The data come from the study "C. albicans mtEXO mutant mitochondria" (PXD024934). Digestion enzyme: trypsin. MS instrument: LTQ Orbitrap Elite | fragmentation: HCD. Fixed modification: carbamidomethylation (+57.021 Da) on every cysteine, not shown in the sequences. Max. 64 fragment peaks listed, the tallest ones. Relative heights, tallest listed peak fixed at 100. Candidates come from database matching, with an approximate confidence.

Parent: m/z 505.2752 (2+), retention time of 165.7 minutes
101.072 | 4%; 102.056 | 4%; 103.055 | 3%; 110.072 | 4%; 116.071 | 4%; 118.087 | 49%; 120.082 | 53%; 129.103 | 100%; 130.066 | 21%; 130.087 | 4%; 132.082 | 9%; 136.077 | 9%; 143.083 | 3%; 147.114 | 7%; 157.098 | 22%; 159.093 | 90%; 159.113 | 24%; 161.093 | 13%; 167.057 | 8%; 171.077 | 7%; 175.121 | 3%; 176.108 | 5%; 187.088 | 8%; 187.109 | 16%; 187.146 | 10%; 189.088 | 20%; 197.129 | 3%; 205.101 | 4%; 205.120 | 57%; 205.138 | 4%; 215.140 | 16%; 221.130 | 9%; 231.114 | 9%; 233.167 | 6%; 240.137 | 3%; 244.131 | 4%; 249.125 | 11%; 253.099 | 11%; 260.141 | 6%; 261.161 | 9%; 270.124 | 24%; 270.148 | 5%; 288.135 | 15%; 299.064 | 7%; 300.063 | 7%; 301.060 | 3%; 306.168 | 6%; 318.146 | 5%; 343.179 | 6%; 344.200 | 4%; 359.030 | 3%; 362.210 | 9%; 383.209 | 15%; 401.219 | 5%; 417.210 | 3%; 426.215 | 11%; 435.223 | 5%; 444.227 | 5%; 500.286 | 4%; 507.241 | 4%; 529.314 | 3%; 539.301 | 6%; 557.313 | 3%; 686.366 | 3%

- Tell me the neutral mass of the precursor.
  It is 1008.536 Da, since (m/z − 1.00728) × 2 gives that value.

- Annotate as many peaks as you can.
  118.087 -> y1, 205.120 -> y2, 306.168 -> y3, 157.098 -> b2, 343.179 -> b3, 444.227 -> b4, 557.313 -> b5, 187.109 -> y2-H2O, 435.223 -> y4-H2O, 426.215 -> b4-H2O, 539.301 -> b5-H2O, 686.366 -> b6-H2O, 129.103 -> a2, 529.314 -> a5, 161.093 -> TS-CO internal, 171.077 -> TS-H2O internal, 187.146 -> TL-CO internal, 189.088 -> TS internal, 197.129 -> TL-H2O internal, 215.140 -> TL internal, 221.130 -> FT-CO internal, 231.114 -> FT-H2O internal, 233.167 -> LF-CO internal, 249.125 -> FT internal, 260.141 -> WT-CO internal, 261.161 -> LF internal, 270.124 -> WT-H2O internal, 288.135 -> WT internal, 344.200 -> TLF-H2O internal, 362.210 -> TLF internal, 383.209 -> WTL-H2O internal, 401.219 -> WTL internal, 500.286 -> VWTL internal, 120.082 -> immonium F, 159.093 -> immonium W

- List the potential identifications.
  GVWTLFTSV
Reliability: very strong

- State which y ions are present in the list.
  y1, y2 and y3.

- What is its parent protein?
  Dolichol-phosphate mannosyltransferase subunit 1 (DPM1, A0A1D8PEA2), residues 231 to 239.

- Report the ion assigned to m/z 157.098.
  m/z 157.098 represents b2, namely the first 2 residues (GV), charge 1+.